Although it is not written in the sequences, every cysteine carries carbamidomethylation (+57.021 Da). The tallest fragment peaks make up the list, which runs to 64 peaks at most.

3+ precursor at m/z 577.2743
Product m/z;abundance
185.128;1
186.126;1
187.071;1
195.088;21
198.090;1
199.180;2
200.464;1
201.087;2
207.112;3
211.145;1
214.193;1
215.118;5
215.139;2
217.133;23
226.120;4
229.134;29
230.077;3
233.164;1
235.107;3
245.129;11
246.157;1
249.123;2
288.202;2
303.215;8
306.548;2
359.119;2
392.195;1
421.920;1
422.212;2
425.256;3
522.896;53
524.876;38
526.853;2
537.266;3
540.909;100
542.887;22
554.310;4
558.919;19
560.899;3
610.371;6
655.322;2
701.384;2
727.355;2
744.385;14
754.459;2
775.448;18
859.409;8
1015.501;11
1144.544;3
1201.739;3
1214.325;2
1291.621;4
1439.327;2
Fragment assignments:
* 288.202 = y2
* 425.256 = y3
* 554.310 = y4
* 744.385 = y5
* 859.409 = y6
* 1015.501 = y8
* 1144.544 = y9
* 1291.621 = y10
* 195.088 = b2
* 727.355 = y5-NH3
Match: GHPFFEGVDW(kyn)EHIR
How sure: 90%
Close rivals: n/a
Modifications: oxidation to kynurenine on W10 | Molecular formula: C80H108N22O22 | Theoretical neutral mass: 1728.8009 Da | Error: +0.1 ppm | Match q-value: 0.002 | Order taken from the database: G1-H2, P3-F4, G7-V8, I13-R14

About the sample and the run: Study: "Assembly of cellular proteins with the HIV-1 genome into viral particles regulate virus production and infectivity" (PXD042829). Derived from Homo sapiens. Sample conditions: strain: SupT1; material: Flag immunoprecipitate from cell lysate. Protease used: trypsin. The experiment used Q Exactive as its mass spectrometer. Multiply charged fragments may be listed at their singly charged m/z, since the data were charge-deconvoluted.